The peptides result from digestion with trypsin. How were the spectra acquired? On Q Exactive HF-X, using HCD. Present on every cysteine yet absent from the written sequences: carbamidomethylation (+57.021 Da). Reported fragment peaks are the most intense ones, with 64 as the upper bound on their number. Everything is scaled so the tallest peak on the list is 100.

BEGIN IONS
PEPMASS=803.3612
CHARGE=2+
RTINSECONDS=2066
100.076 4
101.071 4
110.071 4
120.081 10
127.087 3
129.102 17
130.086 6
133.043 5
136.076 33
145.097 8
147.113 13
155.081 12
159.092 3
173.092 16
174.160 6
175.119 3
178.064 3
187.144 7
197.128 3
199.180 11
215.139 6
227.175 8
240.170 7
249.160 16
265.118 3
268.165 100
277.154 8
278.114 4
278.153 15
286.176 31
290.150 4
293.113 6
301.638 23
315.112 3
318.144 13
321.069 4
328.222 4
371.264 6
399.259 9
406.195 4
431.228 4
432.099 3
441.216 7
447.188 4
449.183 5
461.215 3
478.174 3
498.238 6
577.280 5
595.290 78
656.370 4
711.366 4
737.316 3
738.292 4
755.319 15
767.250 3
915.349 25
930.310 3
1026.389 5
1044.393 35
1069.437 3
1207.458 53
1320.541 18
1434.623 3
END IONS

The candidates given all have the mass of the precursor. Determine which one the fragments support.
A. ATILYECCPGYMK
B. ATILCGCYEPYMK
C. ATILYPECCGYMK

Option A: ATILYECCPGYMK.

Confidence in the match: firm, 99%
Explained peaks: y1 = 147.113; y2 = 278.153; y3 = 441.216; y4 = 498.238; y5 = 595.290; y6 = 755.319; y7 = 915.349; y8 = 1044.393; y9 = 1207.458; y10 = 1320.541; b2 = 173.092; b3 = 286.176; b4 = 399.259; y1-H2O = 129.102; y1-NH3 = 130.086; y6-NH3 = 738.292; y8-H2O = 1026.389; b2-H2O = 155.081; b3-H2O = 268.165; a2 = 145.097; a4 = 371.264; internal-TI-CO = 187.144; internal-TI-H2O = 197.128; internal-IL-CO = 199.180; internal-TI = 215.139; internal-IL = 227.175; internal-LY-CO = 249.160; internal-YE-CO = 265.118; internal-LY = 277.154; internal-YE = 293.113; internal-CPG = 315.112; internal-PGY = 318.144; internal-CC = 321.069; internal-TIL = 328.222; internal-LYE = 406.195; internal-PGYM = 449.183; internal-CPGY = 478.174; imm. C(cam) = 133.043; imm. Y = 136.076